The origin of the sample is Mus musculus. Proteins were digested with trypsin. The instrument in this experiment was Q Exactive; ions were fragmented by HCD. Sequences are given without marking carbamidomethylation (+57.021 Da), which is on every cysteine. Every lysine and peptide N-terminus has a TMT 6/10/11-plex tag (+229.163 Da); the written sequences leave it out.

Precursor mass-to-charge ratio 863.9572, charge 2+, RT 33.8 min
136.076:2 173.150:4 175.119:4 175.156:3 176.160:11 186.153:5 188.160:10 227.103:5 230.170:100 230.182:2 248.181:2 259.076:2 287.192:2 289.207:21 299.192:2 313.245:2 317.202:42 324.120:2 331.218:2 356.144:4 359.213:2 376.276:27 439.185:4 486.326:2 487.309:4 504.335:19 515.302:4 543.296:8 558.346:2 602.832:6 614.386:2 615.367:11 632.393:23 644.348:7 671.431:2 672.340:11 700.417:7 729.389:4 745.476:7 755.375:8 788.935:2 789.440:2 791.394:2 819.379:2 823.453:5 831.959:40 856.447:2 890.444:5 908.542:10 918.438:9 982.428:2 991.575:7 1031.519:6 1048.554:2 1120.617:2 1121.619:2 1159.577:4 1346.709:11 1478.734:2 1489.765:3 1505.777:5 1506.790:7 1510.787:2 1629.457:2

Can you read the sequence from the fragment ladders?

The precursor ion at m/z 863.9572 carries charge 2+, so its neutral mass is 1725.900 Da.

Reading from the C-terminal end, the y series starts at water plus a proton (19.018):
y1 376.276: +357.258 = K(+229.16)
y2 504.335: +128.059 = Q
y3 632.393: +128.058 = Q
y4 745.476: +113.083 = L/I
y5 908.542: +163.066 = Y
How far from the last y ion to MH+? 818.37 = residues not identified by this step

Here is the b series, read from the N-terminus and starting from a proton (1.007):
b1 317.202: +316.195 = S with the terminal +229.16
b3 543.296: +226.094 = a mass that would fit E + P
b4 672.340: +129.044 = E
b5 819.379: +147.039 = M(+15.99)

Combined: S<226.094>EM(+15.99)YLQQK. These steps give only the mass of each gap. L is written for L/I.

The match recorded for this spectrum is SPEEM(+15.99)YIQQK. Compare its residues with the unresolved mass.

PE accounts for the 226.094 gap (calc. 226.095).
Calculated mass 1725.901 Da; observed 1725.900 Da.

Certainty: 99%
Fragment ions: immonium Y at 136.076, cleaved tag at 230.170, a1 at 289.207, b1 at 317.202, PEE internal at 356.144, y1 at 376.276, y2-H2O at 486.326, y2-NH3 at 487.309, y2 at 504.335, a3 at 515.302, b3 at 543.296, y3-H2O at 614.386, y3-NH3 at 615.367, y3 at 632.393, a4 at 644.348, b4 at 672.340, y4 at 745.476, b5-CH4SO at 755.375, b5 at 819.379, precursor-CH4SO 2+ at 831.959, y5 at 908.542, b6-CH4SO at 918.438, y6-CH4SO at 991.575, b7-CH4SO at 1031.519, y7-CH4SO at 1120.617, y7-CH4SO M+1 at 1121.619, b8-CH4SO at 1159.577, y9-CH4SO at 1346.709